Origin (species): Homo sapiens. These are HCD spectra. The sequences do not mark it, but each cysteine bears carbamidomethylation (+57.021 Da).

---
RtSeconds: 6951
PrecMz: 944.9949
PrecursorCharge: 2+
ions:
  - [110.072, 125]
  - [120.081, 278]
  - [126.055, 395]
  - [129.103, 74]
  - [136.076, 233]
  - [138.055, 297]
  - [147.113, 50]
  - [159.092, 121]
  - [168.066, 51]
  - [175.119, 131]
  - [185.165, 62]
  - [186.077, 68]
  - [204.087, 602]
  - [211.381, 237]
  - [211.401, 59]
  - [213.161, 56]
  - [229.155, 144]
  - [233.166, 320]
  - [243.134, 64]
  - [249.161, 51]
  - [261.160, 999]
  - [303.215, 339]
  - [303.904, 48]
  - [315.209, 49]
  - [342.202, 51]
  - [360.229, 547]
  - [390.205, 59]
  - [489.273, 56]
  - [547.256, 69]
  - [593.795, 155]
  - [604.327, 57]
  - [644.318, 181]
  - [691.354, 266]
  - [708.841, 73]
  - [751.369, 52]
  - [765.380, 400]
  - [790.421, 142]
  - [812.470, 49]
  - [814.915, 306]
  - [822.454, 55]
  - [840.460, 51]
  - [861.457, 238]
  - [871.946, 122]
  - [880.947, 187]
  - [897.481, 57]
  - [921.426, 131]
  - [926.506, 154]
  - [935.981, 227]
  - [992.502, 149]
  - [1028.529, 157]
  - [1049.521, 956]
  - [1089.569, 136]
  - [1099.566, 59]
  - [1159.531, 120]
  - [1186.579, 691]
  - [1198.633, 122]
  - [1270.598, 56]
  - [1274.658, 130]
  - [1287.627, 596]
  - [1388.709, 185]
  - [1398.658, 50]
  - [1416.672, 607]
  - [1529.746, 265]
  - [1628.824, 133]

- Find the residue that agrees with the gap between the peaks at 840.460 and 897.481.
  Peak-to-peak difference 57.021; matches glycine (G), residue mass 57.021.

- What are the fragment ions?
  b(2) = 261.160, y(9) = 1049.521, y(10) = 1186.579, y(12) = 1416.672, y(11) = 1287.627, b(3) = 360.229, y(13)(2+) = 765.380, y(2) = 303.215, a(2) = 233.166, y(14)(2+) = 814.915, F immonium = 120.081, y(5) = 691.354, y(13) = 1529.746, y(7) = 861.457, p-H2O(2+) = 935.981, y(11)(2+) = 644.318, b(9) = 1028.529, y(10)(2+) = 593.795, y(8) = 992.502, y(6) = 790.421, y(14) = 1628.824, H immonium = 110.072, b(11) = 1198.633, b(15)(2+) = 871.946, W immonium = 159.092, y(1)-H2O = 129.103, y(12)(2+) = 708.841, int IE = 243.134, int LV-CO = 185.165, b(10) = 1099.566, b(8) = 897.481, y(4) = 604.327, y(11)-NH3 = 1270.598, int LV = 213.161, b(7)-H2O = 822.454, b(7) = 840.460, int VIE = 342.202, y(12)-H2O = 1398.658, y(1) = 147.113, a(7) = 812.470

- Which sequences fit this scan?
  FLVIETHGMAVSWDRK
P(correct): 0.99

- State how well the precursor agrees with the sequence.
  The mass error is +4.6 ppm, as the calculated m/z is 944.9905.

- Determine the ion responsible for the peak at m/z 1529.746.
  m/z 1529.746 = y(13); the last 13 residues (IETHGMAVSWDRK), charge 1+.

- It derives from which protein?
  Mucin-5B (MUC5B, Q9HC84), residues 992 to 1007.

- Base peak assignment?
  The peak at m/z 261.160 belongs to b(2), i.e. the first 2 residues (FL), charge 1+.